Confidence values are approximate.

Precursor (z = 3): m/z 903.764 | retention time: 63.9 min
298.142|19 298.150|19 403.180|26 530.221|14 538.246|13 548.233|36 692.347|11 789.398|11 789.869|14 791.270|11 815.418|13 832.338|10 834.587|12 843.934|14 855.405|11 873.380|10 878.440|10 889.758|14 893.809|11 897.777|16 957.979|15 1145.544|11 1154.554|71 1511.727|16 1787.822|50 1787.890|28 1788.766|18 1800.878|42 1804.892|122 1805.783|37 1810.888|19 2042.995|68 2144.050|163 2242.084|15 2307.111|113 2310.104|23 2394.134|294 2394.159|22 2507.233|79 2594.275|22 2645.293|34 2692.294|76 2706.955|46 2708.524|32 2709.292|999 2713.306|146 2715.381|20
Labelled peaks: [(1800.88, "y14"), (2043.00, "y16 +EL"), (2144.05, "y17 +T"), (2307.11, "y18 +Y"), (2394.13, "y19 +S"), (2507.23, "y20 +I"), (2594.28, "y21 +S"), (403.18, "b4"), (1145.54, "y18-NH3^2+"), (298.14, "b3-H2O"), (548.23, "b5-H2O"), (897.78, "parent-H2O^3+"), (2709.29, "parent")]
Plausible peptides:
1) DSISYTELDFELIKM[+15.9949]EVKEM[+15.9949]EK [highly likely]
PTMs: oxidation on M15 and oxidation on M20
Chemical formula: C118H189N25O43S2
Theoretical neutral mass: 2708.2813 Da
Bonds covered: 7 of 21
Protein's organism: Bos taurus
Neutral mass: 2708.270 Da
Residues the ladder does not order: E7-L8, D9-K22

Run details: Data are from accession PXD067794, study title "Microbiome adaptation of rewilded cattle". Organism: Bos taurus. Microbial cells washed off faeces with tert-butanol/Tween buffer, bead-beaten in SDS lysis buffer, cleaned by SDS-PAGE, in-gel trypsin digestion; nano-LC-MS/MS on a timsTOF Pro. Experimental condition: material: feces; setting: rewilded free-ranging herd, forest and coastal foraging; extract: microbial cell protein, in-gel tryptic digest. Digestion was done with trypsin. Acquisition instrument: timsTOF Pro.